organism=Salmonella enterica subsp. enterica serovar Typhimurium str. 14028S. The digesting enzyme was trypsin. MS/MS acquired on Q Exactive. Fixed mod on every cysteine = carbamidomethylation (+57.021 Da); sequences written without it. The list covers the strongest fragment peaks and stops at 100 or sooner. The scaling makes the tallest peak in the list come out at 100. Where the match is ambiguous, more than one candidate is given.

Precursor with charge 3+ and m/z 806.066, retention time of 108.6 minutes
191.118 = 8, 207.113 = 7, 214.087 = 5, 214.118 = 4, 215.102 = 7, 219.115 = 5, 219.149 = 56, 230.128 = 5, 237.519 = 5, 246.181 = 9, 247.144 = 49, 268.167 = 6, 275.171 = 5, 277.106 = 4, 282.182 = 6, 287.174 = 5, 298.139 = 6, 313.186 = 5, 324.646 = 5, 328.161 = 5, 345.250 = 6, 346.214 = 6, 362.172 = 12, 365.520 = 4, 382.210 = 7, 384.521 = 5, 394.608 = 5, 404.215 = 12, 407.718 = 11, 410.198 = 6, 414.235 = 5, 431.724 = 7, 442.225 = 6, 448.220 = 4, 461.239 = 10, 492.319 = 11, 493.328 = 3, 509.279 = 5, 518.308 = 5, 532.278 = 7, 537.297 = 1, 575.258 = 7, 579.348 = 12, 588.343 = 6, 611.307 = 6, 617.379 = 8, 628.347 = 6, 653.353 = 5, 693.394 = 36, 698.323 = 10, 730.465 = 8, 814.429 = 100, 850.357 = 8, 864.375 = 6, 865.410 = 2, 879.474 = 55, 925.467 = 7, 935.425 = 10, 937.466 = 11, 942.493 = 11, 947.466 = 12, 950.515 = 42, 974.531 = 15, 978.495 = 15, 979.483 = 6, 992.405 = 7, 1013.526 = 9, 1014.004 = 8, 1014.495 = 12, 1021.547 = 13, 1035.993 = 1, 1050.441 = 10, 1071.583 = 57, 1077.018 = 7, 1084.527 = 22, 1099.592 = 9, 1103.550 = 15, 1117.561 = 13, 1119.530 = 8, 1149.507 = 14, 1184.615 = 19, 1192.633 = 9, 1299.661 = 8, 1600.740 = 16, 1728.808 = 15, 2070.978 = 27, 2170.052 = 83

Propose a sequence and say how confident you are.
VFVDAGVKGEDYDAAWNSFVVK 98%

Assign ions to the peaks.
215.102 -> int VD, 219.149 -> a2, 246.181 -> y2, 247.144 -> b2, 345.250 -> y3, 346.214 -> b3, 362.172 -> int FVD, 414.235 -> int VKGE, 431.724 -> y7-NH3++, 448.220 -> int NSFV, 461.239 -> b4, 492.319 -> y4, 532.278 -> b5, 579.348 -> y5, 693.394 -> y6, 698.323 -> b13++, 879.474 -> y7, 950.515 -> y8, 1021.547 -> y9, 1035.993 -> y19++, 1117.561 -> b11, 1600.740 -> y14, 1728.808 -> y15, 2070.978 -> y19, 2170.052 -> y20
Likely interfering peptide: FAPGIIHVIDEPLAQPEALEAGK/3 at m/z 805.77, with 219.115 -> b2, 275.171 -> y3, 404.215 -> y4, 814.429 -> y8, 942.493 -> y9, 1013.526 -> y10, 1192.633 -> b11